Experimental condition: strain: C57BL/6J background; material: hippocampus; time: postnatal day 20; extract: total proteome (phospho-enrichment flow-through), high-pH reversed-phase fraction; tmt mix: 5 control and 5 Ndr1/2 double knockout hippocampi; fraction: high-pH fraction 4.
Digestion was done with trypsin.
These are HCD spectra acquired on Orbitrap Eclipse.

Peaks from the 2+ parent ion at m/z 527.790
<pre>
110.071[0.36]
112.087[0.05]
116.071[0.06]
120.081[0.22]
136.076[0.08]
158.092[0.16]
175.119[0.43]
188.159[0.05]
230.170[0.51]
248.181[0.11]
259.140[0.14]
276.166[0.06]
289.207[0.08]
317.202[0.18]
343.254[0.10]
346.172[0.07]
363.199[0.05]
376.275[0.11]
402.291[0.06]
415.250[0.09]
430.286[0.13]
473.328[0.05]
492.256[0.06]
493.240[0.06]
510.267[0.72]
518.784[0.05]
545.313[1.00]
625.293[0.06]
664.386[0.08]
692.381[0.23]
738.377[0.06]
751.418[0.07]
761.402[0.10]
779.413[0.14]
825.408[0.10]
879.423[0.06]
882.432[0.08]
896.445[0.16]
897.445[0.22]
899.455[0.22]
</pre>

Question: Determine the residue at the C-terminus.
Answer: R = arginine.

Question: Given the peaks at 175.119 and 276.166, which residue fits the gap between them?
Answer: The step is 101.047; threonine (T) has residue mass 101.048 and matches it.

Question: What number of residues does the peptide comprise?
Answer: Its length is 7 residues.

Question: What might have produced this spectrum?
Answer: [TMT6plex]-SLDFSTR, secure

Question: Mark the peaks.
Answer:
175.119	y1
276.166	y2
363.199	y3
510.267	y4
625.293	y5
738.377	y6
317.202	b1
430.286	b2
545.313	b3
692.381	b4
779.413	b5
158.092	y1-17
259.140	y2-17
346.172	y3-17
492.256	y4-18
493.240	y4-17
761.402	b5-18
289.207	a1
402.291	a2
664.386	a4
751.418	a5
518.784	parent-18^2
112.087	imm. R-17
120.081	imm. F
230.170	intact tag

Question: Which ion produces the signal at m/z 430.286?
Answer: What appears at m/z 430.286 is b2, namely the first 2 residues (SL), charge 1+.

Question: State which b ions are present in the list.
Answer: b1, b2, b3, b4 and b5.